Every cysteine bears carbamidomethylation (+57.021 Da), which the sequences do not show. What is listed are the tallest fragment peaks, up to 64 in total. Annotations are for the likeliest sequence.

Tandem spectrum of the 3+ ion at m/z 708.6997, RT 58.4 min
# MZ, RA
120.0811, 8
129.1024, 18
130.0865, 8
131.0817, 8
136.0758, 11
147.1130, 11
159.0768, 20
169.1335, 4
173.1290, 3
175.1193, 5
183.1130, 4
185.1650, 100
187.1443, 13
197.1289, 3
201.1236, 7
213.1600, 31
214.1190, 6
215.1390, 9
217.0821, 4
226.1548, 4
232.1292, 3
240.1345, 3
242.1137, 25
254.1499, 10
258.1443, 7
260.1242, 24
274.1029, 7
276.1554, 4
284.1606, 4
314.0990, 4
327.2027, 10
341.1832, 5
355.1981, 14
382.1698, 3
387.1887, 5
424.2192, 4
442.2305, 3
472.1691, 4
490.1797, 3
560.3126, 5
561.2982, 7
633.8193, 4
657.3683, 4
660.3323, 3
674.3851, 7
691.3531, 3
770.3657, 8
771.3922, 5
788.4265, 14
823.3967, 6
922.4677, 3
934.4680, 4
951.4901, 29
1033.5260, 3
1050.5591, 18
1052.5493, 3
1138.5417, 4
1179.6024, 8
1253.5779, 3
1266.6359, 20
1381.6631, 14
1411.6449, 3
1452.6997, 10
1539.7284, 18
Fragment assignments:
129.10  y1-H2O+
130.09  y1-NH3+
131.08  internal-TG-CO
136.08  immonium Y
147.11  y1+
159.08  internal-TG
173.13  internal-LS-CO
183.11  internal-LS-H2O
185.17  a2+
187.14  internal-IT-CO
197.13  internal-IT-H2O
201.12  internal-LS
213.16  b2+
215.14  internal-IT
217.08  internal-SE
242.11  internal-TGT-H2O
258.14  y2-H2O+
260.12  internal-TGT
274.10  internal-SAD
276.16  y2+
387.19  y3-H2O+
561.30  y4+
633.82  y10++
674.39  y5+
770.37  y13++
788.43  y6+
934.47  y7-NH3+
951.49  y7+
1033.53  y8-NH3+
1050.56  y8+
1179.60  y9+
1266.64  y10+
1381.66  y11+
1452.70  y12+
1539.73  y13+
Match: VITGTLSADSEVYNLREEK
How sure: secure
Mods: none
Elemental formula: C91H150N24O34
Theoretical neutral mass: 2123.0746 Da
Error: +1.2 ppm
Intensity explained: 78%
Cleavages seen: 13 of 18
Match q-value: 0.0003
From protein: Elongation factor G (TDE_0947, Q73P52)
Protein positions: 322-340
Observed mass: 2123.077 Da
Stretches of unproven order: V1-I2, T3-L6, R16-E17

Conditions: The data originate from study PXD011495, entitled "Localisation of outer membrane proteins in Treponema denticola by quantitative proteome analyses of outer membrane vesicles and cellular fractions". In terms of species, the sample is from Treponema denticola ATCC 35405. Conditions of this sample: strain: ATCC 35405. Digestion enzyme: trypsin. Recorded with HCD fragmentation (instrument: Q Exactive).